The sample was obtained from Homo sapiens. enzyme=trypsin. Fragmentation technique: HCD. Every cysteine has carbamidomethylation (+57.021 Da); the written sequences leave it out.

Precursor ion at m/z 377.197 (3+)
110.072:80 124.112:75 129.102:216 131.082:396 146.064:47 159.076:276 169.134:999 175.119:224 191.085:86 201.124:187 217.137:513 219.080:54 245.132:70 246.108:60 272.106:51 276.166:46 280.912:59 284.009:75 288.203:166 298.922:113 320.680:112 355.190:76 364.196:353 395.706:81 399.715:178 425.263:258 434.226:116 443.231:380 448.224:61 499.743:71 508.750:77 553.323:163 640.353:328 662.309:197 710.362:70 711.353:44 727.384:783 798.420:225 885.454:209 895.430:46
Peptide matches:
  LMSASSQHLR, 99%
Monoisotopic mass: 1128.5710 Da; Explained intensity: 70%; Bond coverage: 9 of 9; Protein match: Chemokine-like protein TAFA-4 (TAFA4, Q96LR4); Residues: 31-40; Order not shown by the fragments: none
Peak assignments:
y1 +R	175.119
y2 +L	288.203
y3 +H	425.263
y4 +Q	553.323
y5 +S	640.353
y5++	320.680
y6 +S	727.384
y6++	364.196
y7 +A	798.420
y7++	399.715
y8 +S	885.454
y8++	443.231
y9++ +M	508.750
b2 +LM	245.132
y6-NH3	710.362
y6-H2O++	355.190
y8-H2O++	434.226
y9-H2O++	499.743
a2	217.137
SA-CO internal	131.082
SA internal	159.076
MS-CO internal	191.085
MS internal	219.080
SAS internal	246.108
immonium H	110.072